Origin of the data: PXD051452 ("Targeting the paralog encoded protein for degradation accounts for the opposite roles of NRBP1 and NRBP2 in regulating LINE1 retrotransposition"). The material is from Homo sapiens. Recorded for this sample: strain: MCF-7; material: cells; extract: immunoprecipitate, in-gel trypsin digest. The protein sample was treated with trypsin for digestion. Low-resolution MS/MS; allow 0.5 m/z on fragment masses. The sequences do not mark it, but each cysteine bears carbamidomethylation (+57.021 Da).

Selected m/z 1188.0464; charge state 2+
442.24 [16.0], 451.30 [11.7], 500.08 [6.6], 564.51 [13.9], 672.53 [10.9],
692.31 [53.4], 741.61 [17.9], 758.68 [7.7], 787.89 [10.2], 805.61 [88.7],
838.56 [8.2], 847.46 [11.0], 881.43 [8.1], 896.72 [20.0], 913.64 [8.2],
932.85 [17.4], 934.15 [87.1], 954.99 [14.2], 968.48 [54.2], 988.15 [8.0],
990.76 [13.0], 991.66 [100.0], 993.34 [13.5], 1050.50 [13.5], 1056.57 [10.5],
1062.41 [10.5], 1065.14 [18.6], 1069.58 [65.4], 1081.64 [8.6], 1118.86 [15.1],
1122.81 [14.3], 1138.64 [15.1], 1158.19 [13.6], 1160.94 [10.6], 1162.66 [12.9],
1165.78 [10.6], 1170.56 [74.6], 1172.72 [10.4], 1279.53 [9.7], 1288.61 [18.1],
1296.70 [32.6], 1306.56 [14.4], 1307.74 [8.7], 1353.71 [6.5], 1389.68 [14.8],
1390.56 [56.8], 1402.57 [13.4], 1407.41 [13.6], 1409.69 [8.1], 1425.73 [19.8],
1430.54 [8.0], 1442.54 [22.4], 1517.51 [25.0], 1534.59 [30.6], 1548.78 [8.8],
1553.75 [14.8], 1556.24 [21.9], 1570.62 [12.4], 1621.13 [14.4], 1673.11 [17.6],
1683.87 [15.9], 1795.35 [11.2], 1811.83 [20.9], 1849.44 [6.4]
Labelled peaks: y3 (451.30), y5 (692.31), y6 (805.61), y15^2 (934.15), y7 (968.48), y16^2 (991.66), b9-NH3 (1062.41), y17^2 (1065.14), y8 (1069.58), y18^2 (1138.64), b11-H2O (1288.61), y10 (1296.70), b11 (1306.56), b11 iso1 (1307.74), b12-H2O (1389.68), b12-NH3 (1390.56), y11 (1425.73), b13-NH3 (1553.75), b13 (1570.62), b14 (1683.87), b15 (1811.83)
Peptide matches: {"(ac)-GFFDPNTEENLTYLQLM(ox)ER": "very likely, 85%", "none of these": "long shot, 15%"}
Modified residues: acetylation on the N-terminus and oxidation on M17 | Chemical formula: C105H155N25O36S | Share of listed intensity explained: 54% | Bond coverage: 12 of 18 | Protein's organism: Homo sapiens | Order taken from the database: P5-E8, N10-L11, M17-R19